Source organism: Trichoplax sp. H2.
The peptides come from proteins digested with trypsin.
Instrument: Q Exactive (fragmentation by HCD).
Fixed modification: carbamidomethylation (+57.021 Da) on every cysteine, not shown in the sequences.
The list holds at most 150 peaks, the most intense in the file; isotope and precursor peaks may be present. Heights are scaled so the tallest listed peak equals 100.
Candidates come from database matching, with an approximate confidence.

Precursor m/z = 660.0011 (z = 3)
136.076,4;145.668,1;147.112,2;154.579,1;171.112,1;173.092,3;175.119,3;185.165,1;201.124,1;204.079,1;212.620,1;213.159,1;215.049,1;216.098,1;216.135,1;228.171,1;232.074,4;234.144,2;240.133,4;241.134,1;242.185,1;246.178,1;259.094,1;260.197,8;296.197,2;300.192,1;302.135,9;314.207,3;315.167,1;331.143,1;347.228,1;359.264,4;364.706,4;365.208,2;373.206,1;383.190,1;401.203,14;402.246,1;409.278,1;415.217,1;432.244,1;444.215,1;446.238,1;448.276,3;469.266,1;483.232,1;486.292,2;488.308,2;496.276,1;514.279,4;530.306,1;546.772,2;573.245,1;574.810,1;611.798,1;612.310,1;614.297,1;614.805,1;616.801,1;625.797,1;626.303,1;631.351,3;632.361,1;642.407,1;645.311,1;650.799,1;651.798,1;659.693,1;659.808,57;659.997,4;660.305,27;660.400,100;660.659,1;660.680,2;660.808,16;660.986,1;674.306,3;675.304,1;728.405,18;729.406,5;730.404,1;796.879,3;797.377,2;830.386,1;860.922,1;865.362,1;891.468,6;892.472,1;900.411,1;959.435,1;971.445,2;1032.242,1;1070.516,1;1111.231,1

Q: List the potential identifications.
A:
#1 ASVKGEEEEKYPTQLNR: near certain

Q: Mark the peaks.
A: 136.076: immonium Y, 175.119: y1, 240.133: b3-H2O, 241.134: b3-H2O M+1, 315.167: KGE internal, 364.706: y6^2+, 365.208: y6^2+ M+1, 402.246: y3, 446.238: y7^2+, 530.306: y4, 574.810: y9^2+, 616.801: b11-H2O^2+, 625.797: b11^2+, 626.303: b11^2+ M+1, 631.351: y5, 659.997: p^3+, 728.405: y6, 729.406: y6 M+1, 730.404: y6 M+2, 796.879: y13^2+, 797.377: y13^2+ M+1, 830.386: b8, 860.922: y14^2+, 891.468: y7, 892.472: y7 M+1, 959.435: b9

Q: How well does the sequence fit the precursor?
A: The deviation from the calculated m/z of 660.0007 is +0.6 ppm.

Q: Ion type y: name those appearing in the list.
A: y1, y3, y4, y5, y6, y7, y9, y13 and y14.

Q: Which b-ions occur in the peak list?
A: b8, b9 and b11.